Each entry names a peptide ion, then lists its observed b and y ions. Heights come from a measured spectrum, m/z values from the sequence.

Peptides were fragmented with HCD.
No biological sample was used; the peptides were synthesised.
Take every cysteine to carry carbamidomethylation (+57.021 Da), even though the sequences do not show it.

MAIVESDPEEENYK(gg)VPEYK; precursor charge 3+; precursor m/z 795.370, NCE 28
147.113		4 y1+
203.085		46 b2+
310.176		18 y2+
316.169		38 b3+
415.237		7 b4+
439.219		2 y3+
520.774		1 y7++
536.271		100 y4+
635.340		19 y5+
706.838		2 y10++
746.339		3 b7+
819.886		51 y12++
920.915		12 y14++
985.437		16 y15++
1034.971		20 y16++
1040.541		8 y7+
1091.513		4 y17++
1127.031		2 y18++
1154.584		9 y8+
1283.627		9 y9+
1412.669		6 y10+
1541.712		2 y11+
1638.765		7 y12+
1840.824		1 y14+

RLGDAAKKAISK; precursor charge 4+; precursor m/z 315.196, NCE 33
147.113		27 y1+
234.145		57 y2+
270.192		34 b2+
272.848		4 y8+++
273.684		2 y5++
327.214		54 b3+
337.732		8 y6++
347.229		12 y3+
373.250		12 y7++
408.769		4 y8++
418.266		21 y4+
442.241		100 b4+
456.275		3 b9++
513.278		12 b5+
546.361		27 y5+
584.315		6 b6+
674.456		6 y6+
712.410		7 b7+

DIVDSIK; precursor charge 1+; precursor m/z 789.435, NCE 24
147.113		37 y1+
229.118		25 b2+
260.197		25 y2+
347.229		100 y3+
462.256		68 y4+
530.246		90 b5+
643.330		30 b6+

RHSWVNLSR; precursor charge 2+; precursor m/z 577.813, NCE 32
175.119		100 y1+
262.151		11 y2+
294.167		10 b2+
333.677		5 b5++
375.235		6 y3+
381.199		5 b3+
390.699		40 b6++
447.241		11 b7++
489.278		8 y4+
490.757		27 b8++
499.762		36 y8++
567.279		16 b4+
588.346		12 y5+
666.347		24 b5+
774.426		23 y6+
780.390		38 b6+
861.458		63 y7+
893.474		14 b7+
980.506		31 b8+
998.517		97 y8+